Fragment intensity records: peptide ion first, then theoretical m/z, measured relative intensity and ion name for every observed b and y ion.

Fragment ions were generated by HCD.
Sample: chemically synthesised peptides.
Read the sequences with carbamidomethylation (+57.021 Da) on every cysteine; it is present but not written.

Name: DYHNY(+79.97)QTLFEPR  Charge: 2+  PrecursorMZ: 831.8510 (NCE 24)
> 175.119 2 <y1>,
> 272.172 52 <y2>,
> 401.214 20 <y3>,
> 416.156 26 <b3>,
> 530.199 9 <b4>,
> 548.283 15 <y4>,
> 661.367 6 <y5>,
> 692.806 100 <y10++>,
> 762.414 6 <y6>,
> 773.229 8 <b5>,
> 774.338 71 <y11++>,
> 890.473 8 <y7>,
> 901.288 7 <b6>,
> 1002.335 3 <b7>,
> 1115.419 8 <b8>,
> 1133.503 12 <y8>,
> 1247.546 30 <y9>,
> 1262.488 15 <b9>,
> 1391.530 28 <b10>

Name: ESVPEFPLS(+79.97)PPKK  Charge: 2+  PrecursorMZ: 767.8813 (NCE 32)
> 147.113 10 <y1>,
> 217.082 24 <b2>,
> 275.208 3 <y2>,
> 316.150 5 <b3>,
> 372.261 6 <y3>,
> 413.203 2 <b4>,
> 423.728 4 <y7++>,
> 469.313 100 <y4>,
> 497.262 12 <y8++>,
> 542.246 2 <b5>,
> 610.310 72 <y10++>,
> 636.312 10 <y5>,
> 659.844 5 <y11++>,
> 689.314 3 <b6>,
> 703.360 4 <y12++>,
> 846.448 69 <y7>,
> 993.517 41 <y8>,
> 1219.612 51 <y10>

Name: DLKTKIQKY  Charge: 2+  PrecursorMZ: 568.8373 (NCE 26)
> 182.081 5 <y1>,
> 229.118 4 <b2>,
> 310.176 18 <y2>,
> 357.213 4 <b3>,
> 438.235 5 <y3>,
> 454.782 42 <y7++>,
> 458.261 5 <b4>,
> 478.300 100 <b8++>,
> 511.324 64 <y8++>,
> 551.319 12 <y4>,
> 586.356 4 <b5>,
> 679.414 6 <y5>,
> 699.440 9 <b6>,
> 780.461 40 <y6>,
> 827.499 16 <b7>,
> 908.556 14 <y7>,
> 955.594 2 <b8>

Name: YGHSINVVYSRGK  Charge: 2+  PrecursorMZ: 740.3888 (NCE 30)
> 147.113 7 <y1>,
> 204.134 6 <y2>,
> 358.151 74 <b3>,
> 445.183 43 <b4>,
> 447.267 15 <y4>,
> 558.267 20 <b5>,
> 610.331 43 <y5>,
> 630.346 94 <y11++>,
> 658.857 33 <y12++>,
> 667.336 12 <b12++>,
> 672.310 17 <b6>,
> 709.399 55 <y6>,
> 771.378 23 <b7>,
> 808.468 32 <y7>,
> 870.447 10 <b8>,
> 922.510 98 <y8>,
> 1035.595 52 <y9>,
> 1122.627 100 <y10>

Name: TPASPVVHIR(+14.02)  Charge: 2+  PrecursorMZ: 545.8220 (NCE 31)
> 189.135 26 <y1>,
> 199.108 20 <b2>,
> 270.145 15 <b3>,
> 302.219 12 <y2>,
> 357.177 20 <b4>,
> 367.737 25 <y6++>,
> 411.253 21 <y7++>,
> 439.278 5 <y3>,
> 495.298 38 <y9++>,
> 538.346 7 <y4>,
> 637.414 5 <y5>,
> 734.467 100 <y6>,
> 821.499 40 <y7>,
> 892.536 37 <y8>

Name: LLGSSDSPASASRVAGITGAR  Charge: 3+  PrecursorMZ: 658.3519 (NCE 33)
> 175.119 4 <y1>,
> 227.175 11 <b2>,
> 284.197 3 <b3>,
> 404.225 1 <y4>,
> 529.807 1 <y11++>,
> 573.323 3 <y12++>,
> 574.331 2 <y6>,
> 608.841 2 <y13++>,
> 645.368 2 <y7>,
> 657.368 20 <y14++>,
> 700.884 43 <y15++>,
> 744.436 2 <y8>,
> 758.397 11 <y16++>,
> 801.913 15 <y17++>,
> 845.429 13 <y18++>,
> 873.940 100 <y19++>,
> 930.482 10 <y20++>

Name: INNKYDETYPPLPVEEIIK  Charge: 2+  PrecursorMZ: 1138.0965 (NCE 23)
> 260.197 2 <y2>,
> 373.281 1 <y3>,
> 470.272 4 <b4>,
> 502.324 1 <y4>,
> 631.366 1 <y5>,
> 633.336 5 <b5>,
> 748.362 7 <b6>,
> 827.487 13 <y7>,
> 877.405 6 <b7>,
> 951.960 2 <b16++>,
> 967.511 3 <y16++>,
> 978.453 8 <b8>,
> 1008.502 3 <b17++>,
> 1024.533 4 <y17++>,
> 1037.624 5 <y9>,
> 1065.044 4 <b18++>,
> 1081.554 2 <y18++>,
> 1134.677 100 <y10>,
> 1141.516 62 <b9>,
> 1238.569 3 <b10>,
> 1297.740 10 <y11>,
> 1398.788 6 <y12>,
> 1448.706 8 <b12>,
> 1527.830 4 <y13>,
> 1642.857 4 <y14>,
> 1644.827 1 <b14>,
> 1805.921 5 <y15>